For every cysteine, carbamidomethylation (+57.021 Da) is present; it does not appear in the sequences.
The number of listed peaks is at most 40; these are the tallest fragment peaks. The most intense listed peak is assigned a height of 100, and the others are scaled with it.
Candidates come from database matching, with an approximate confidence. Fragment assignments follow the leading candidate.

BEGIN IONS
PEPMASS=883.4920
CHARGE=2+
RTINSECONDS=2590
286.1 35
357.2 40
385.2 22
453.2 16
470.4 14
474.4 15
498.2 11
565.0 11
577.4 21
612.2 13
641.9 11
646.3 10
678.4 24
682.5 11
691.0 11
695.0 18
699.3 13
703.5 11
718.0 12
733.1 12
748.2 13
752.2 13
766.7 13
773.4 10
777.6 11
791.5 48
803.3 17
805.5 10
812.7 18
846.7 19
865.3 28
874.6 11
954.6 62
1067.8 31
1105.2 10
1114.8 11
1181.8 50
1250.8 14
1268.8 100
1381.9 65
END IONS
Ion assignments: 286.1: b(3); 357.2: a(4); 385.2: b(4); 470.4: a(5); 498.2: b(5); 577.4: y(5); 678.4: y(6); 682.5: b(7)-NH3; 699.3: b(7); 791.5: y(7); 812.7: b(8); 874.6: precursor-H2O 2+; 954.6: y(8); 1067.8: y(9); 1181.8: y(10); 1250.8: y(11)-H2O; 1268.8: y(11); 1381.9: y(12)
Call: LGDVLSNLYLTSMVLK
Match probability: 99%
Other contenders: none
Modified residues: none
Molecular formula: C80H136N18O24S
Theoretical neutral mass: 1764.9696 Da
Precursor mass error: -0.1 ppm
Backbone bonds with an ion: 9 of 15
Measured neutral mass: 1764.969 Da
Order taken from the database: L1-D3, S12-K16

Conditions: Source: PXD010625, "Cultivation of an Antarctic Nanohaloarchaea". Sample conditions: run type: fraction series; organism: Candidatus Nanohaloarchaeum antarcticus with Halorubrum lacusprofundi (enrichment co-culture); material: cells (whole cell protein extract); extract: SDS-PAGE gel slice, in-gel trypsin digest; fraction: gel slice 175-315 kDa. Protease for the digest: trypsin. Note that the instrument was Orbitrap Fusion Lumos. Fragment masses are of low resolution, good to about 0.5 m/z.